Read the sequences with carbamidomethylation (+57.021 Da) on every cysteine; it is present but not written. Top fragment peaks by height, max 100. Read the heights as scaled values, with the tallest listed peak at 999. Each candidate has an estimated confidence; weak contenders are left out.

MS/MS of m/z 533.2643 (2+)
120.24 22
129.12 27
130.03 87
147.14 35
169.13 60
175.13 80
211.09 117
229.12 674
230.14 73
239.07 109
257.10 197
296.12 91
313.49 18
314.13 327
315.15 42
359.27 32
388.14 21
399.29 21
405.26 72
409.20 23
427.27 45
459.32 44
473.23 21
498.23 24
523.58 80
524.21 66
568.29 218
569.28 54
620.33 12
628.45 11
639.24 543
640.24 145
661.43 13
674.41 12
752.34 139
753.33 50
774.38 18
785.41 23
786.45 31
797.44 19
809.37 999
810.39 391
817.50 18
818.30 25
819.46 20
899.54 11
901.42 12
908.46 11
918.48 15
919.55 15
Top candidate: [+42.0106]-DVGLAYTER 70%
Neutral mass: 1064.514 Da
Peak labels: a1 (130.03), y1 (175.13), a2 (229.12), b2-H2O (239.07), b2 (257.10), b3-H2O (296.12), b3 (314.13), y3-NH3 (388.14), a4 (399.29), b4-H2O (409.20), b4 (427.27), b5 (498.23), precursor-H2O(2+) (524.21), y4 (568.29), y4 iso1 (569.28), y5 (639.24), y5 iso1 (640.24), y6 (752.34), y6 iso1 (753.33), y7 (809.37), y7 iso1 (810.39)

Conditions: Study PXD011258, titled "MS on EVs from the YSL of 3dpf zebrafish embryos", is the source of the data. The sample analysed here came from Danio rerio. Experimental condition: material: extracellular vesicles. Proteolysis: trypsin. The spectra come from LTQ Orbitrap, and fragmentation was by HCD. Fragments were measured at unit resolution, so match them within 0.5 m/z.